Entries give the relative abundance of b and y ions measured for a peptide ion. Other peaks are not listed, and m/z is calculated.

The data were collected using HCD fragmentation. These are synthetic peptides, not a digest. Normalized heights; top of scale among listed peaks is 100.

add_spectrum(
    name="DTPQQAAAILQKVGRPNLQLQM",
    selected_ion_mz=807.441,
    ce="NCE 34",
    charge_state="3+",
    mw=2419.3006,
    mz=np.array([150.06,217.08,278.12,391.20,442.19,519.26,570.25,641.29,642.37,706.40,712.33,762.94,783.36,819.48,855.00,890.52,896.45,926.04,990.06,999.54,1015.56,1054.09,1056.56,1102.62,1155.63,1283.73]),
    ab=np.array([76,83,100,34,10,7,10,10,17,10,3,14,3,7,14,38,3,62,90,10,7,28,79,86,59,17]),
    ion=["y_1","b_2","y_2","y_3","b_4","y_4","b_5","b_6","y_11^2","y_12^2","b_7","y_13^2","b_8","y_14^2","y_15^2","y_16^2","b_9","y_17^2","y_18^2","y_8","b_19^2","y_19^2","y_9","y_20^2","y_10","y_11"]
)

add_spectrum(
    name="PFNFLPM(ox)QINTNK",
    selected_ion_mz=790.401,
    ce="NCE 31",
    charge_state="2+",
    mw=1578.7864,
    mz=np.array([147.11,245.13,261.16,359.17,362.20,476.25,481.24,506.24,589.33,619.32,717.39,961.48,1074.56,1221.63,1335.67]),
    ab=np.array([6,23,8,52,5,12,4,40,6,22,4,100,19,8,10]),
    ion=["y_1","b_2","y_2","b_3","y_3","y_4","y_8^2","b_4","y_5","b_5","y_6","y_8","y_9","y_10","y_11"]
)

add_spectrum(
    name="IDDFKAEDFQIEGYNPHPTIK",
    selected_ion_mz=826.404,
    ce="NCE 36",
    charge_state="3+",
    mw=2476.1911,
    mz=np.array([147.11,229.12,260.20,298.18,344.15,361.24,458.30,467.71,491.21,595.36,619.31,690.35,692.41,806.45,819.39,934.42,969.52,1026.54,1081.48,1155.58,1209.54,1268.66,1322.63]),
    ab=np.array([22,27,17,10,31,13,100,3,9,19,11,13,50,8,14,31,6,31,14,26,12,11,3]),
    ion=["y_1","b_2","y_2","y_5^2","b_3","y_3","y_4","b_8^2","b_4","y_5","b_5","b_6","y_6","y_7","b_7","b_8","y_8","y_9","b_9","y_10","b_10","y_11","b_11"]
)